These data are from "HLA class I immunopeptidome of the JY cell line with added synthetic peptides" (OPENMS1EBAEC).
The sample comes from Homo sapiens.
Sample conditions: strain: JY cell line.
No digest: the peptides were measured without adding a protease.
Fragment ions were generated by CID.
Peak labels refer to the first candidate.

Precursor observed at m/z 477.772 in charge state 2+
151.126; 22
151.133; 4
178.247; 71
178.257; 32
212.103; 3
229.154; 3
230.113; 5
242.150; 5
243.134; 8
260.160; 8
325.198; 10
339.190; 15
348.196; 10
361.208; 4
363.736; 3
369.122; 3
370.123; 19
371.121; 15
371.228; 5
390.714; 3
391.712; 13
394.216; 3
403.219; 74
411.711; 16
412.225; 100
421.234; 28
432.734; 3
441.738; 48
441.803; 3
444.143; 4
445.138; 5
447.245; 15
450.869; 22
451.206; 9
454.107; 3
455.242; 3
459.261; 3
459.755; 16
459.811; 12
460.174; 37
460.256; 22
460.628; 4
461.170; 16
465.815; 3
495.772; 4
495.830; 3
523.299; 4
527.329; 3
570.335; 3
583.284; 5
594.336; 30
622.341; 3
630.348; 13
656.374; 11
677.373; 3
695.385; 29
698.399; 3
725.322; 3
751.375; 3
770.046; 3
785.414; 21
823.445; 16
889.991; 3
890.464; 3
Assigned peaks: y2 at 260.160; y3 at 361.208; y6 at 630.348; b3 at 325.198; b5 at 523.299; b6 at 594.336; b7 at 695.385; b7 2+ at 348.196; b8 at 823.445; b8 2+ at 412.225; y2-H2O at 242.150; y2-NH3 at 243.134; b7-H2O at 677.373; b7-H2O 2+ at 339.190; b8-H2O 2+ at 403.219
Shortlist:
* APRPTATQL: 0.99
Intensity explained: 38%
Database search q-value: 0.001
Protein: Mitochondrial glutamate carrier 1 (SLC25A22, Q9H936)
Location: 165-173